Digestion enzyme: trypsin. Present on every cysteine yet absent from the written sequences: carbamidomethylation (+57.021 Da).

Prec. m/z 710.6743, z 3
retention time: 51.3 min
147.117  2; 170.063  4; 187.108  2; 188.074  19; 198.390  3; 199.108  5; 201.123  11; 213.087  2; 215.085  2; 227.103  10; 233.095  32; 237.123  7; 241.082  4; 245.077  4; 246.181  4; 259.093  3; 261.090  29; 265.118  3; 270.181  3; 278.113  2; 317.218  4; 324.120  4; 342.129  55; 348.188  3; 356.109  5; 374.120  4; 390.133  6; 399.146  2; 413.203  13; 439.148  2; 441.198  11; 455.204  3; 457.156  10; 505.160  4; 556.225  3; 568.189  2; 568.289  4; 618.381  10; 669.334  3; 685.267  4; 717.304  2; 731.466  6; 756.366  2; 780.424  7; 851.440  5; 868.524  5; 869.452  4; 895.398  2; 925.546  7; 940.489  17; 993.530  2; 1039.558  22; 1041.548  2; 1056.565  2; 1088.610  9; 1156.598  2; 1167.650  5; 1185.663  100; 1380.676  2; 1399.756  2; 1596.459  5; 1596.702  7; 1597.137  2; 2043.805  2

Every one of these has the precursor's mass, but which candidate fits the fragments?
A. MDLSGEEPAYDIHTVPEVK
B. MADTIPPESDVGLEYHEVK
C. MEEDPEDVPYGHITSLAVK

Answer: C, MEEDPEDVPYGHITSLAVK. Number of matched b and y ions: 1 for A, 1 for B and 12 for C.

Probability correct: 0.99
Assignments:
internal-PE-28	199.11
internal-SL	201.12
internal-DP	213.09
internal-PE	227.10
a2	233.10
internal-EE-18	241.08
internal-ED	245.08
y2	246.18
internal-EE	259.09
b2	261.09
y3	317.22
internal-EDP-18	324.12
internal-EDP	342.13
internal-EED-18	356.11
internal-EED	374.12
b3	390.13
internal-PEDV	441.20
internal-PYGH	455.20
internal-DPED	457.16
b4	505.16
internal-PYGHI	568.29
y6	618.38
internal-PYGHIT	669.33
y7	731.47
y8	868.52
y9	925.55
y10	1088.61
y11-18	1167.65
y11	1185.66
y13	1399.76